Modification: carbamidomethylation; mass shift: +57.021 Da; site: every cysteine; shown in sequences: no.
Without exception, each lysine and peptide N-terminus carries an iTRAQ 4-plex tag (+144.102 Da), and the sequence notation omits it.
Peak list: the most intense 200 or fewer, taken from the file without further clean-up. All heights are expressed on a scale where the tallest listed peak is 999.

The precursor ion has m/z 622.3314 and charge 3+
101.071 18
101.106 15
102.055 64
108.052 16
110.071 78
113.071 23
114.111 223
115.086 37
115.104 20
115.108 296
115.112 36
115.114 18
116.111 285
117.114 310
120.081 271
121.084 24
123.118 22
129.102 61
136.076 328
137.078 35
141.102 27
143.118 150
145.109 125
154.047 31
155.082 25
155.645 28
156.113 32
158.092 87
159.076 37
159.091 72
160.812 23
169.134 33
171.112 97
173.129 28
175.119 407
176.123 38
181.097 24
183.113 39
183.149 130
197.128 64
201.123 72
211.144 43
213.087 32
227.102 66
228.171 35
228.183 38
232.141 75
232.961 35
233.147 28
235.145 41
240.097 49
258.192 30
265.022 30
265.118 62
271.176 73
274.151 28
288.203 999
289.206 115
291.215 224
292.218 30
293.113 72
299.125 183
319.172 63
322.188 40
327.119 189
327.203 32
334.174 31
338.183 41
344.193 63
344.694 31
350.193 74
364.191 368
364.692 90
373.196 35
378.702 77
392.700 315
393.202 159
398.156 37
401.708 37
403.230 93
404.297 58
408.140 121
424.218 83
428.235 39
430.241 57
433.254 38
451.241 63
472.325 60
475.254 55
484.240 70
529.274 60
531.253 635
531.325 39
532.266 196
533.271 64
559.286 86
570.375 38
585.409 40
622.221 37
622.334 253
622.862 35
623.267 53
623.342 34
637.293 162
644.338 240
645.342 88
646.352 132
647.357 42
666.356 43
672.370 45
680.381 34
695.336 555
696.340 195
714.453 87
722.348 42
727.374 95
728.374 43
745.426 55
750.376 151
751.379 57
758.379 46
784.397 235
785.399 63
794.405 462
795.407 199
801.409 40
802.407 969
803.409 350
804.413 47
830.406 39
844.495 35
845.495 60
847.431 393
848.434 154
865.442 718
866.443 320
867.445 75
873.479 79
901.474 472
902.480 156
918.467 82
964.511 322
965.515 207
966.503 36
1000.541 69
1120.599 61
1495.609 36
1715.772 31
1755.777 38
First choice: SSPDLTGVVAVYEDLR, probability 0.99
Intensity explained: 67%
Protein match: Target of Myb1 membrane trafficking protein (Tom1, O88746)
Location: 130-145
Protein's organism: Mus musculus
Observed mass: 1863.972 Da
Residues whose order the peaks leave open: P3-D4, Y12-E13
Fragment matches:
- immonium E, 102.06
- reporter, 114.11
- reporter, 115.10
- reporter, 115.11
- reporter, 115.11
- reporter, 115.11
- reporter, 116.11
- reporter, 117.11
- immonium Y, 136.08
- immonium Y isotope, 137.08
- int(VA-CO), 143.12
- tag ion, 145.11
- y1-NH3, 158.09
- int(TG), 159.08
- int(VA), 171.11
- y1, 175.12
- y1 isotope, 176.12
- int(PD), 213.09
- b1, 232.14
- b1 isotope, 233.15
- int(YE-CO), 265.12
- y2-NH3, 271.18
- y2, 288.20
- y2 isotope, 289.21
- int(YE), 293.11
- b2, 319.17
- int(GVVA), 327.20
- int(AVY), 334.17
- y3, 403.23
- int(YED), 408.14
- y7-H2O 2+, 424.22
- int(PDLTG), 484.24
- b4, 531.25
- p 3+, 622.33
- b5, 644.34
- b5 isotope, 645.34
- y5, 695.34
- y5 isotope, 696.34
- b6-H2O, 727.37
- b6-H2O isotope, 728.37
- b7-H2O, 784.40
- b7-H2O isotope, 785.40
- y6, 794.41
- y6 isotope, 795.41
- b7, 802.41
- b7 isotope, 803.41
- b7 2nd isotope, 804.41
- y7-H2O, 847.43
- y7-H2O isotope, 848.43
- y7, 865.44
- y7 isotope, 866.44
- y7 2nd isotope, 867.45
- a8, 873.48
- b8, 901.47
- b8 isotope, 902.48
- y8, 964.51
- y8 isotope, 965.52
- b9, 1000.54
- y10, 1120.60

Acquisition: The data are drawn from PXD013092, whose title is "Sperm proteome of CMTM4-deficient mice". Origin (species): Mus musculus. Sample conditions: material: sperm; itraq mix: Cmtm4 knockout and wild type. The protease used was trypsin. Instrument | Q Exactive.